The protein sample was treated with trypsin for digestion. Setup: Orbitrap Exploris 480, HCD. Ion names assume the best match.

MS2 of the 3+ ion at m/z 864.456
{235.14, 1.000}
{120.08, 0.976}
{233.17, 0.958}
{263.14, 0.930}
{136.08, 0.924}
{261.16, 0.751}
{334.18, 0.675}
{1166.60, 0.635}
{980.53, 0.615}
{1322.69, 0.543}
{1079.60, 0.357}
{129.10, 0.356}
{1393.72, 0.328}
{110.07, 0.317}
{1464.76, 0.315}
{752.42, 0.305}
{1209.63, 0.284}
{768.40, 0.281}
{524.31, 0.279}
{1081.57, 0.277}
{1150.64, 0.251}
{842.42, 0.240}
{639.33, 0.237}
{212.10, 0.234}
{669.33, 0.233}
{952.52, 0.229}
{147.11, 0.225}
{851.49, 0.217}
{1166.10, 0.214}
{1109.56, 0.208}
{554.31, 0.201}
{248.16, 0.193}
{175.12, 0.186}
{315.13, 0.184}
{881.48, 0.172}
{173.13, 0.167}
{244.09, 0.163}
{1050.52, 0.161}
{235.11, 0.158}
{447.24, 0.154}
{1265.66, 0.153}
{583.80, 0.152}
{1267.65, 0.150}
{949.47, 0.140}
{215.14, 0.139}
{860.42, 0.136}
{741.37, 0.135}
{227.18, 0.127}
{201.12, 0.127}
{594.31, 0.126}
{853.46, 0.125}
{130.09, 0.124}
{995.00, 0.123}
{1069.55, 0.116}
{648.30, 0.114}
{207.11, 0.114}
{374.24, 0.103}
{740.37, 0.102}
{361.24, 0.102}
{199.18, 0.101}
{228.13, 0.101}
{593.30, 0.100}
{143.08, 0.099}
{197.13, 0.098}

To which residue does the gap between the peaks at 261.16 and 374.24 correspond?
The residue matching the gap of 113.08 is leucine or isoleucine (L/I), residue mass 113.08.

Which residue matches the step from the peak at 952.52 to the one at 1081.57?
Observed difference: 129.05. Matching residue: glutamate (E). Residue mass: 129.04.

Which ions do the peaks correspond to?
ion	m/z
y1 +R	175.12
y4 +EHL	554.31
y5 +D	669.33
y6 +V	768.40
y7 +L	881.48
y8 +A	952.52
y9 +E	1081.57
y13++	741.37
y15++ +HT	860.42
y18++ +GVL	995.00
y20++ +TQ	1109.56
y21++ +L	1166.10
b2 +FL	261.16
b3 +L	374.24
y19-NH3++	1050.52
b12-NH3	1265.66
b13-H2O	1393.72
a2	233.17
immonium H	110.07
immonium F	120.08

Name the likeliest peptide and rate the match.
FLLTQGVLHTGDEVEALVDEHLR (confidence 99%)

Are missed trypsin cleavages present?
Count: 0.